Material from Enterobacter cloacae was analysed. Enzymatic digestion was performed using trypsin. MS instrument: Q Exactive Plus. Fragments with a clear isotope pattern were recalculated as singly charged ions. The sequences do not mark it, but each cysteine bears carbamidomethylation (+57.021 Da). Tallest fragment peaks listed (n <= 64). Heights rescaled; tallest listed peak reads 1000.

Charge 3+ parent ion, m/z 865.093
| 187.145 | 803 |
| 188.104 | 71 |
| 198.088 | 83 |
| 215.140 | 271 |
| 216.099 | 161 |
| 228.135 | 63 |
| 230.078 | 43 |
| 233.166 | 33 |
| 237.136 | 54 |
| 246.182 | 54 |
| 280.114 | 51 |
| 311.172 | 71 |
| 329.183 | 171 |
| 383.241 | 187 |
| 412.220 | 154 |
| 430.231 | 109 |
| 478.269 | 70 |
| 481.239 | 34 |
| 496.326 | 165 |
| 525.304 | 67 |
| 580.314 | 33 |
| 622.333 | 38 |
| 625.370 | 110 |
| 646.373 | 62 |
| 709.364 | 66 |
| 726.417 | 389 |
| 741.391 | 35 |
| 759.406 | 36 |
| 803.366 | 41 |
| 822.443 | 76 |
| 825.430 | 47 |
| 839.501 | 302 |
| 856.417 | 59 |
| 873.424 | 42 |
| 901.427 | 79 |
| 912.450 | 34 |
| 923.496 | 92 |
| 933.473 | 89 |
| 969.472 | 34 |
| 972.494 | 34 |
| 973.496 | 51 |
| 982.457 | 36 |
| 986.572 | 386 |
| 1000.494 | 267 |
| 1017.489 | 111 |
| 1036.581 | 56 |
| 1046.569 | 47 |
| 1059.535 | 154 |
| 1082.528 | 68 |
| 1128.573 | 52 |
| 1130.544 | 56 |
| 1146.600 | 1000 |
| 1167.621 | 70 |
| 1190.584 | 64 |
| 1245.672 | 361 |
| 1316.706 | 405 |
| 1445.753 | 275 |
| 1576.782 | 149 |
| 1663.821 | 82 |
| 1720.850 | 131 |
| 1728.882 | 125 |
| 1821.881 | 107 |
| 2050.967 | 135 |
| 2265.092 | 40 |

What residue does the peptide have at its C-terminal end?
Lysine [K].

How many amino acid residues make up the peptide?
23 residues long.

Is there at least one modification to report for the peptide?
No, none to report.

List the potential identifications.
  TINTLNDTGSMEAVCFLTELHVK | confident, 99%

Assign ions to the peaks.
y2: 246.182
y3: 383.241
y4: 496.326
y5: 625.370
y6: 726.417
y7: 839.501
y8: 986.572
y9: 1146.600
y10: 1245.672
y11: 1316.706
y12: 1445.753
y13: 1576.782
y14: 1663.821
y15: 1720.850
y16: 1821.881
y18: 2050.967
y19 2+: 1082.528
y20: 2265.092
b2: 215.140
b3: 329.183
b4: 430.231
b10: 1017.489
b3-H2O: 311.172
b4-H2O: 412.220
b5-H2O: 525.304
b9-H2O: 912.450
a2: 187.145
int NT-CO: 188.104
int NT-H2O: 198.088
int NT: 216.099
int IN: 228.135
int ND: 230.078
int HV: 237.136
int TELH: 481.239

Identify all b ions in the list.
b2, b3, b4 and b10.

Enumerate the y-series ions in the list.
y2, y3, y4, y5, y6, y7, y8, y9, y10, y11, y12, y13, y14, y15, y16, y18, y19 and y20.